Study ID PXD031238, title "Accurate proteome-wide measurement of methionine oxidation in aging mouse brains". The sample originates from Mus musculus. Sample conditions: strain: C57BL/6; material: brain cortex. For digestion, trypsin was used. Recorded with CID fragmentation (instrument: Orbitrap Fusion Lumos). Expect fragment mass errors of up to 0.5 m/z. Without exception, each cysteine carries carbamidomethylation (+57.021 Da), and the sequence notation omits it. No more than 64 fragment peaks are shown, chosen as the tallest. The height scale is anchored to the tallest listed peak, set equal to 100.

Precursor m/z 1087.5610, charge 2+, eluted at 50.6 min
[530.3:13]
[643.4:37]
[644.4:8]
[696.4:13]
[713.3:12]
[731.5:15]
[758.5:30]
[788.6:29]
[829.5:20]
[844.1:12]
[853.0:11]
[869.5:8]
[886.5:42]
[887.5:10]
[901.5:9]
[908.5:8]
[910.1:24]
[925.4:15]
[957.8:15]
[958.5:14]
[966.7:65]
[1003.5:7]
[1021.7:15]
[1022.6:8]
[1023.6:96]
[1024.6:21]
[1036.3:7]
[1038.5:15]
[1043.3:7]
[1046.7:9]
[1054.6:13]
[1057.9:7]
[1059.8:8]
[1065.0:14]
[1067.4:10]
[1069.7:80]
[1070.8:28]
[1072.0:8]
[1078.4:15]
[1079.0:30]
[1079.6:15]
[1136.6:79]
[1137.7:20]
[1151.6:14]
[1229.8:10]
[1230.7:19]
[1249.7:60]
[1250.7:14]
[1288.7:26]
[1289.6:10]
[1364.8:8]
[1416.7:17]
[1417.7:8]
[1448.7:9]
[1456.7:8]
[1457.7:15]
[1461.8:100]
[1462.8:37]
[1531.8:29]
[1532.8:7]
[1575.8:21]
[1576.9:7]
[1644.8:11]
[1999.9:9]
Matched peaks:
m/z 530.3: y4
m/z 643.4: y5
m/z 758.5: y6
m/z 886.5: y7
m/z 1023.6: y8
m/z 1136.6: y9
m/z 1249.7: y10
m/z 1364.8: y11
m/z 1461.8: y12
m/z 731.5: y12 2+
m/z 1575.8: y13
m/z 788.6: y13 2+
m/z 853.0: y14 2+
m/z 910.1: y15 2+
m/z 966.7: y16 2+
m/z 713.3: b6
m/z 925.4: b8
m/z 1038.5: b9
m/z 1151.6: b10
m/z 1288.7: b11
m/z 1416.7: b12
m/z 1531.8: b13
m/z 1644.8: b14
m/z 1999.9: b17
m/z 869.5: y7-NH3
m/z 844.1: y14-H2O 2+
m/z 696.4: b6-NH3
m/z 908.5: b8-NH3
m/z 1078.4: prec-H2O 2+
m/z 644.4: y5 13C
m/z 887.5: y7 13C
m/z 1024.6: y8 13C
m/z 1137.7: y9 13C
m/z 1250.7: y10 13C
m/z 1289.6: b11 13C
m/z 1417.7: b12 13C
m/z 1462.8: y12 13C
m/z 1532.8: b13 13C
m/z 1576.9: y13 13C
Hits:
- LELNENPDILHQDIQQVR: very high
Modifications: none
Precursor error: -2.4 ppm
Backbone bonds with an ion: 14 of 17
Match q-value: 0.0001
Source protein: Clavesin-1 (Clvs1, Q9D4C9)
Location: 40-57
Protein's organism: Mus musculus